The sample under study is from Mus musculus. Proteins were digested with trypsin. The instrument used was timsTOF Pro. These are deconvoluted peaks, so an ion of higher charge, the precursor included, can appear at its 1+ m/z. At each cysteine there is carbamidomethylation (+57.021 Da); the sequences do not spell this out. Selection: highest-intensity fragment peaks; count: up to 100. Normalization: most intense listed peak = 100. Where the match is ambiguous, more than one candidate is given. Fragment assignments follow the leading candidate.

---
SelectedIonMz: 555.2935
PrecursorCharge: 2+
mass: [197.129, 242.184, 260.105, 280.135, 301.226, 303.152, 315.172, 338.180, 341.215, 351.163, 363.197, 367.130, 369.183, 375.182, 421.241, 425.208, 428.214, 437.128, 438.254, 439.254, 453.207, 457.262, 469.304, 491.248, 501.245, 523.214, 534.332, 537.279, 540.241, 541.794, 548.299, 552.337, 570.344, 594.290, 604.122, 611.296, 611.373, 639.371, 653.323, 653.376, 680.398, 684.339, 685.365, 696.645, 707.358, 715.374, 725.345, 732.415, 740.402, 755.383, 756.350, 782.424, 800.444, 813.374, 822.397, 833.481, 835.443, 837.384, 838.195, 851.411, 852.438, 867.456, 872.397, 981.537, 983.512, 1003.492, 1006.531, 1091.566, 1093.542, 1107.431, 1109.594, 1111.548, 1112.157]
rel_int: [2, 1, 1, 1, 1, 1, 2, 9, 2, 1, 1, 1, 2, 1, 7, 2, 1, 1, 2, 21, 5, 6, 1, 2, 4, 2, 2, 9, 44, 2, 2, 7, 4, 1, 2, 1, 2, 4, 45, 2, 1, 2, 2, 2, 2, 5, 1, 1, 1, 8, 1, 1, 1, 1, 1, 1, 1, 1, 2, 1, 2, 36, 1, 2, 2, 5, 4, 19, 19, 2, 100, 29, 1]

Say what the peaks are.
| m/z | ion |
|---|---|
| 338.180 | y2 |
| 439.254 | b3-H2O |
| 453.207 | y3 |
| 457.262 | b3 |
| 523.214 | y4-NH3 |
| 540.241 | y4 |
| 552.337 | b4-H2O |
| 570.344 | b4 |
| 639.371 | b5-H2O |
| 653.323 | y5 |
| 755.383 | b6-NH3 |
| 867.456 | y6 |

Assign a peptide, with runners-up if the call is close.
EIK[hydroxyisobutyryl]LSDYR (confidence 0.90)